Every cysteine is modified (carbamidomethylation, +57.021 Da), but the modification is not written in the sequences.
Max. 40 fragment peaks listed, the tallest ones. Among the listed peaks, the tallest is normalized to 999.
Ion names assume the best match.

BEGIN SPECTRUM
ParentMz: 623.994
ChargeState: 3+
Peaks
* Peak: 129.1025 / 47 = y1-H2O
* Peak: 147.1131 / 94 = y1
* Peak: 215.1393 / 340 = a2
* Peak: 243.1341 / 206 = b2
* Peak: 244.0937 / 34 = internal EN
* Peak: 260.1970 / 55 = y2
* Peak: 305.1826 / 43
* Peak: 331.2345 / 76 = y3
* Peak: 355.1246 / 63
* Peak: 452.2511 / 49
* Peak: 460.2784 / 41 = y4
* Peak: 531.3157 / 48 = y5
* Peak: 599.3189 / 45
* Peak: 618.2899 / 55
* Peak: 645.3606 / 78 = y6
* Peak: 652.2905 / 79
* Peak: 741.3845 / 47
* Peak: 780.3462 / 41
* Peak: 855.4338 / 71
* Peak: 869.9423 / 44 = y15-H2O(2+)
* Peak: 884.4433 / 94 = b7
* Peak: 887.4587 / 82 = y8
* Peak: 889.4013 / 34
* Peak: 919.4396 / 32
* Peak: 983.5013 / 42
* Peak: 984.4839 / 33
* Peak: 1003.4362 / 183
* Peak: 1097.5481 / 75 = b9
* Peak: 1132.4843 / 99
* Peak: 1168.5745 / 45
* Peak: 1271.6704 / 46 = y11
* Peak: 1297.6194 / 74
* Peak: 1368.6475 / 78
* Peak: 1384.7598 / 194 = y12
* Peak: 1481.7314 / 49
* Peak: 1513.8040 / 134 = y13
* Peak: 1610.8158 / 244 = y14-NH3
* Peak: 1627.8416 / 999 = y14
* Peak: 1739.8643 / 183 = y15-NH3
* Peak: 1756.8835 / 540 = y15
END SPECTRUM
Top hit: LENELREVNQNAEALK (0.99)
Modified residues: none
Calculated mass: 1868.9592 Da
Cleavages seen: 14 of 15
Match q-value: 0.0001

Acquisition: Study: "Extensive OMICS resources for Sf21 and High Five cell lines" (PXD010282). The study's record names Spodoptera frugiperda and Trichoplusia ni. Sample details: strain: High Five; material: cells; extract: tryptic peptides, high pH reversed-phase prefractionated; method: MaxQuant Andromeda peak list, HCD FTMS. The protease used was trypsin. The peak lists were processed by MaxQuant, which moves fragments of known charge to their 1+ m/z.